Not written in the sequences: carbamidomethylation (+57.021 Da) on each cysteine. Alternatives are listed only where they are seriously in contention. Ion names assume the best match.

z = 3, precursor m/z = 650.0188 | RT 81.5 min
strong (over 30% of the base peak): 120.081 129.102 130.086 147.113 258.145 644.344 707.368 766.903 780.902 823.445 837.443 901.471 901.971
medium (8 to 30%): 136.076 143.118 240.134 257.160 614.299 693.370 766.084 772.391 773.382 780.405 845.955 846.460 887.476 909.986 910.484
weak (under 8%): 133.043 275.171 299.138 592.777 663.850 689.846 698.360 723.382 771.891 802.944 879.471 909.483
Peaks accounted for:
Imm-F 120.081
y_1-H2O 129.102
y_1-NH3 130.086
Imm-Y 136.076
y_1 147.113
y_2-H2O 257.160
y_2-NH3 258.145
y_2 275.171
a_2 299.138
prec-NH3+++ 644.344
b_10++ 663.850
b_11-H2O++ 698.360
b_11++ 707.368
b_12-H2O++ 771.891
b_12-NH3++ 772.391
b_12++ 780.902
y_13-NH3++ 802.944
b_13++ 837.443
b_14++ 901.471
b_14++ 13C 901.971
b_7 909.483
Match: YYRAILERNFSFLQK
Estimated probability: 0.90
Lower-ranked matches: none
Mods: none
Theoretical neutral mass: 1947.0367 Da
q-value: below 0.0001
Protein: Chromodomain-helicase-DNA-binding protein 7 (LOC113501251, A0A7E5WBN9)
Residues whose order the peaks leave open: Y1-E7, R8-F10

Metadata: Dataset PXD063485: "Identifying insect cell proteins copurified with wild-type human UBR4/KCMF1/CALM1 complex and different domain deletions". The biological source of the sample is Trichoplusia ni. The protease used was trypsin. Setup: Orbitrap Exploris 480, HCD.